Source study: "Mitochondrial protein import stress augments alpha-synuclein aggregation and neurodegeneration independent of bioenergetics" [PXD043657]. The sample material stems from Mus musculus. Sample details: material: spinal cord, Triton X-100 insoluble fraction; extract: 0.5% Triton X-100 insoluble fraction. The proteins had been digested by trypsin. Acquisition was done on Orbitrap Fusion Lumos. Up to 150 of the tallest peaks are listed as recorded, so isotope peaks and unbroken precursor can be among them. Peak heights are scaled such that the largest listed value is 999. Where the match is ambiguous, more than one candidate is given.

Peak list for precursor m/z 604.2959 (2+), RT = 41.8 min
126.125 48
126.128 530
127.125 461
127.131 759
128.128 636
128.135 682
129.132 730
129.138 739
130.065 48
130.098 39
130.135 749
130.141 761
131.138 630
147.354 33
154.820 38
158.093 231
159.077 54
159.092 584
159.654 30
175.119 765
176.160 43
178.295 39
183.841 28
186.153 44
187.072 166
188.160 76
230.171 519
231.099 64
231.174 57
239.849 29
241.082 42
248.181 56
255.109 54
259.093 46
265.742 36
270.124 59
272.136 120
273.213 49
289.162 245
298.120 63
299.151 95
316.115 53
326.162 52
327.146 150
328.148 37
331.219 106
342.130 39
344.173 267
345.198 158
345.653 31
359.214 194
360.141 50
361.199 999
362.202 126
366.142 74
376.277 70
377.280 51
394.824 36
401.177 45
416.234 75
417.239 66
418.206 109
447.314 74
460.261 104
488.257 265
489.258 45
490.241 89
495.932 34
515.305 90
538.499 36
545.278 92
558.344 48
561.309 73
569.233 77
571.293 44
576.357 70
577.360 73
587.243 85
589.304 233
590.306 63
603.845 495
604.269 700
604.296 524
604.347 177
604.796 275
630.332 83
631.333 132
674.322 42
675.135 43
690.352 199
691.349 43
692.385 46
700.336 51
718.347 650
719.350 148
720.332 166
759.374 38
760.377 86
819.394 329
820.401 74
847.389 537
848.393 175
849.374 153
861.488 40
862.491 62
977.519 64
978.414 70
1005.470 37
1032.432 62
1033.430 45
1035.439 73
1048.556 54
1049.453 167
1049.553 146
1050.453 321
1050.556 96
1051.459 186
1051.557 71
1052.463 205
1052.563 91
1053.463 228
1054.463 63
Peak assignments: 126.125 = reporter ion; 126.128 = reporter ion; 127.125 = reporter ion; 127.131 = reporter ion; 128.128 = reporter ion; 128.135 = reporter ion; 129.132 = reporter ion; 129.138 = reporter ion; 130.135 = reporter ion; 130.141 = reporter ion; 131.138 = reporter ion; 158.093 = y1-NH3+; 159.092 = W immonium; 175.119 = y1+; 230.171 = whole tag; 231.099 = internal ET; 231.174 = whole tag isotope; 241.082 = internal EE-H2O; 259.093 = internal EE; 331.219 = a1+; 342.130 = internal ETE-H2O; 344.173 = y2-NH3+; 359.214 = b1+; 360.141 = internal ETE; 361.199 = y2+; 362.202 = y2+ isotope; 460.261 = a2+; 488.257 = b2+; 489.258 = b2+ isotope; 490.241 = y3+; 561.309 = a3+; 571.293 = b3-H2O+; 589.304 = b3+; 590.306 = b3+ isotope; 604.296 = precursor++; 604.796 = precursor++ isotope; 690.352 = a4+; 691.349 = a4+ isotope; 700.336 = b4-H2O+; 718.347 = b4+; 719.350 = b4+ isotope; 720.332 = y5+; 819.394 = a5+; 820.401 = a5+ isotope; 847.389 = b5+; 848.393 = b5+ isotope; 849.374 = y6+
Match: [TMT6plex]-EETEEWR, 0.99
Mods: a TMT 6/10/11-plex tag on the N-terminus
Intensity explained: 68%
Cleavages seen: 6 of 6
Protein's organism: Mus musculus
Order not fixed by the main ion series: none